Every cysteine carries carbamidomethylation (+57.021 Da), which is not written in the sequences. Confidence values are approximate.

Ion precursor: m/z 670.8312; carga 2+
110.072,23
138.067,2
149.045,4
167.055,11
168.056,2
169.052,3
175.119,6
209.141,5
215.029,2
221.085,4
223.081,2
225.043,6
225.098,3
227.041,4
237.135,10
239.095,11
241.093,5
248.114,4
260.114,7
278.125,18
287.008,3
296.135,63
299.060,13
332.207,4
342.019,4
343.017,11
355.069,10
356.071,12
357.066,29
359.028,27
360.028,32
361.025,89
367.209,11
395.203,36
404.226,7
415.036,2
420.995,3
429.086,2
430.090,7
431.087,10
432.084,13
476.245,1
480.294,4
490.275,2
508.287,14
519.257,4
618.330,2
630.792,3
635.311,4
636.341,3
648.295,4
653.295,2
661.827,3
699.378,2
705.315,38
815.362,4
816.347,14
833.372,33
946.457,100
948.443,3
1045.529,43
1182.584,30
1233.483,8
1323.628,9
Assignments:
imm(H): 110.072
y1: 175.119
int HV-CO: 209.141
int SH: 225.098
int HV: 237.135
b3-H2O: 278.125
b3: 296.135
a4: 367.209
b4: 395.203
y3: 404.226
a5: 480.294
b5-H2O: 490.275
b5: 508.287
y4: 519.257
b6-H2O: 618.330
y11^2: 635.311
b6: 636.341
y5: 648.295
parent-H2O^2: 661.827
y6: 705.315
y7-H2O: 815.362
y7-NH3: 816.347
y7: 833.372
y8: 946.457
y9: 1045.529
y10: 1182.584
What it could be:
  ASHVLQGEDQTR - near certain
PTMs: none; Chemical formula: C54H89N19O21; Theoretical neutral mass: 1339.6480 Da

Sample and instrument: Origin (species): Pseudomonas aeruginosa BWHPSA046. Conditions of this sample: strain: PAO1; material: total cell lysate; extract: streptavidin enrichment of desthiobiotin-clicked proteins. Digested with trypsin. Instrument: Q Exactive Plus. Fragment peaks have been charge-reduced to 1+ wherever their charge could be determined.